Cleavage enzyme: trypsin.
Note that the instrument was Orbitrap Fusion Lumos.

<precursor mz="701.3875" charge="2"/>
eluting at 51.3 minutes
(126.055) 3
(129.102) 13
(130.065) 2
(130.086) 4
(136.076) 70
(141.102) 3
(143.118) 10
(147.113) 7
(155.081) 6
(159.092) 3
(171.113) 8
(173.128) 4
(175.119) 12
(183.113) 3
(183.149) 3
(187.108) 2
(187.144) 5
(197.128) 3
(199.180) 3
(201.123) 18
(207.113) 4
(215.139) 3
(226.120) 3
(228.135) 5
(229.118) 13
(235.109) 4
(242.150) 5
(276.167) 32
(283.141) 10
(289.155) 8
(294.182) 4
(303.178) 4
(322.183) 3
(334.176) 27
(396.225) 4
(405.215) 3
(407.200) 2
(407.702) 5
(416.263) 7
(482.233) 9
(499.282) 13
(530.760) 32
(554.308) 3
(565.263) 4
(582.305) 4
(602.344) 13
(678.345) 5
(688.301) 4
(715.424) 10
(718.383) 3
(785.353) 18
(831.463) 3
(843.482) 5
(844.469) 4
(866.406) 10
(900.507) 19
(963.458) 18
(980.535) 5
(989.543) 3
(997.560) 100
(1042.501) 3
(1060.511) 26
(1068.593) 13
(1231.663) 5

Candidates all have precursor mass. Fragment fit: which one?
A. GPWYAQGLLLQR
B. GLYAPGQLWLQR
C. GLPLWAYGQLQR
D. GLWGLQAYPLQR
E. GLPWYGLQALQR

GLYAPGQLWLQR (B). For the b and y ions, the match counts are 4 for A, 14 for B, 5 for C, 5 for D and 5 for E.

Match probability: 0.99
Fragment assignments: y1 = 175.119, y2 = 303.178, y3 = 416.263, y4 = 602.344, y5 = 715.424, y6 = 843.482, y7 = 900.507, y8 = 997.560, y8^2 = 499.282, y9 = 1068.593, y10 = 1231.663, b2 = 171.113, b3 = 334.176, b4 = 405.215, y8-NH3 = 980.535, a2 = 143.118, int(PG) = 155.081, int(YA-CO) = 207.113, int(APG) = 226.120, int(YA) = 235.109, int(QL) = 242.150, int(PGQ) = 283.141, int(PGQL) = 396.225, int(PGQLW) = 582.305, immonium Y = 136.076, immonium W = 159.092